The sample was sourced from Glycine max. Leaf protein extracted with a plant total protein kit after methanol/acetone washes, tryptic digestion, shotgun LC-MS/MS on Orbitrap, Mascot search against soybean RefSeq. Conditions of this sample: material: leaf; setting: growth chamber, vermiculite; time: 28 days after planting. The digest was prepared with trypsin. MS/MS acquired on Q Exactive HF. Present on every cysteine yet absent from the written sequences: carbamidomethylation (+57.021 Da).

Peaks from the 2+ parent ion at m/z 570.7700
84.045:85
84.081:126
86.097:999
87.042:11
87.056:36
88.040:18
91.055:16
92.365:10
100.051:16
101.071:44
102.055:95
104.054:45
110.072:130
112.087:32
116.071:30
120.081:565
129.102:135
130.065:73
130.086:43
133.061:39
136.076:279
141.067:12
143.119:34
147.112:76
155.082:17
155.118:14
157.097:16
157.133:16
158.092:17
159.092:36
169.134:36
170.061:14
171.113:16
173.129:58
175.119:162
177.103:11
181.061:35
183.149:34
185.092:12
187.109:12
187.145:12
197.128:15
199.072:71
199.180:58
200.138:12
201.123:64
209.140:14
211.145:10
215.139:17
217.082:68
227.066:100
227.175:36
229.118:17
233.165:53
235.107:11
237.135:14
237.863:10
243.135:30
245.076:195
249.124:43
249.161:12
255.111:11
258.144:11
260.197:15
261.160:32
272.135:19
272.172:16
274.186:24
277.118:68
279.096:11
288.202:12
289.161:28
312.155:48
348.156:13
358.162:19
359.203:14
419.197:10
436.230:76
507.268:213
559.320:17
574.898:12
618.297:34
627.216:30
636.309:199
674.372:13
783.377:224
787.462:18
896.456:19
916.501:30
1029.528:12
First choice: EDIFEAFNR
Conf.: 99%
Lower-ranked matches: -
Mods: none
Monoisotopic mass: 1139.5247 Da
Protein match: acid phosphatase (GLYMA_12G086800, A0A0R0H9Y5)
Order taken from the database: E1-D2
Fragment matches: 84.045 is imm E-H2O; 86.097 is imm L/I; 87.056 is imm N; 88.040 is imm D; 102.055 is a(1); 112.087 is imm R-NH3; 120.081 is imm F; 158.092 is y(1)-NH3; 175.119 is y(1); 201.123 is internal DI-CO; 217.082 is a(2); 227.066 is b(2)-H2O; 229.118 is internal DI; 233.165 is internal IF-CO; 245.076 is b(2); 249.124 is internal FE-CO; 261.160 is internal IF; 272.135 is y(2)-NH3; 277.118 is internal FE; 289.161 is y(2); 348.156 is internal FEA; 358.162 is b(3); 436.230 is y(3); 507.268 is y(4); 618.297 is y(5)-H2O; 636.309 is y(5); 783.377 is y(6); 896.456 is y(7)